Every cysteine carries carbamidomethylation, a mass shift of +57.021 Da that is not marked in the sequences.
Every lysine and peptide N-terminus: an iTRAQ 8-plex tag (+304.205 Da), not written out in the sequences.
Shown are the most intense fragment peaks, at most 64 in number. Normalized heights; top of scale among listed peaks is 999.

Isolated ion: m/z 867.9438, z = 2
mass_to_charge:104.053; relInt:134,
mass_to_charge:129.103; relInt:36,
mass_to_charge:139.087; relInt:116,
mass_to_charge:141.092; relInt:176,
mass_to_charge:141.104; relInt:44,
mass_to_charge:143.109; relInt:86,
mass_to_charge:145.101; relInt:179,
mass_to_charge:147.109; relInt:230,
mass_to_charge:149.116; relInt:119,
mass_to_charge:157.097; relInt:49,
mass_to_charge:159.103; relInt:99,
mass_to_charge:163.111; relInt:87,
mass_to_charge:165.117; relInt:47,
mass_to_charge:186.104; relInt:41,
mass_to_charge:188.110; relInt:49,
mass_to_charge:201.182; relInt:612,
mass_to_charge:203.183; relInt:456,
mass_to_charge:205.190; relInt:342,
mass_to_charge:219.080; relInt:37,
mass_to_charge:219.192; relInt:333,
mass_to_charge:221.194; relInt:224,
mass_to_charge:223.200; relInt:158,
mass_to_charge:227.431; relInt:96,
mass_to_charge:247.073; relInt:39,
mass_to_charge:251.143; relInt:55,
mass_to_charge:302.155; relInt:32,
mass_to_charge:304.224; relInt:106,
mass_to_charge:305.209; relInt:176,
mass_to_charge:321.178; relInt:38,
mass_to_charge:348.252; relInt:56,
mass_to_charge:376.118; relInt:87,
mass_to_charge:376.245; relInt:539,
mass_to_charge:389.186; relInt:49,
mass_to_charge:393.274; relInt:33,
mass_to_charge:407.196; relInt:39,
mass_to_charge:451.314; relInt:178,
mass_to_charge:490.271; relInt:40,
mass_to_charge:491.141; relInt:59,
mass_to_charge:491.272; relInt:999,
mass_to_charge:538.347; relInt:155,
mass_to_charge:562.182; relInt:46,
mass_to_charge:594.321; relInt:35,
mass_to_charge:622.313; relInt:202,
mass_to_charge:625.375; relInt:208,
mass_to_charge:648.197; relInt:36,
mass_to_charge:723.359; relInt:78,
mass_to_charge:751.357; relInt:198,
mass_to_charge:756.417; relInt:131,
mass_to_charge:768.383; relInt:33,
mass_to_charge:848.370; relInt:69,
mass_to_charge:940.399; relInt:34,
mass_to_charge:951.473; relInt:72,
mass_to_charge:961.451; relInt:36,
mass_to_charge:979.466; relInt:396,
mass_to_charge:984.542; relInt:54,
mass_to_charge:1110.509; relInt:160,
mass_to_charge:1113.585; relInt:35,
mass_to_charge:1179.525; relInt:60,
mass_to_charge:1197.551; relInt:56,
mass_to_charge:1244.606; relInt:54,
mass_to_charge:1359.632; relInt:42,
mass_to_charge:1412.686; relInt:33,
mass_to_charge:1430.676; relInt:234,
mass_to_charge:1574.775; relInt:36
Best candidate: ADMEDLMSSK, probability 99%
Chemical formula: C58[13C]14H123N17[15N]2O25S2
Monoisotopic mass: 1733.8789 Da
Mass error: -3.4 ppm
Share of listed intensity explained: 49%
Backbone bonds with an ion: 8 of 9
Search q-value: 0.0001
Stretches of unproven order: D5-L6
Assignments:
mz,ion
451.314,y1
538.347,y2
625.375,y3
756.417,y4
984.542,y6
1113.585,y7
1244.606,y8
1359.632,y9
376.245,b1
491.272,b2
622.313,b3
751.357,b4
979.466,b6
1110.509,b7
1197.551,b8
848.370,b5-H2O
961.451,b6-H2O
1179.525,b8-H2O
348.252,a1
594.321,a3
723.359,a4
951.473,a6
219.080,internal-MS
247.073,internal-DM
491.141,internal-DMED
104.053,immonium M
305.209,cleaved tag

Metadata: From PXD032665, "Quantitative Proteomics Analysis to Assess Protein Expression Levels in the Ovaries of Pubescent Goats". The biological source of the sample is Capra hircus. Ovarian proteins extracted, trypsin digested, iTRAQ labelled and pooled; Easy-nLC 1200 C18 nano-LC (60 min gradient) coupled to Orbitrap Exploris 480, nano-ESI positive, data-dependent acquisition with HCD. Recorded for this sample: strain: Anhui white goat; material: ovary; itraq mix: prepubertal and pubertal ovaries. Enzyme: trypsin.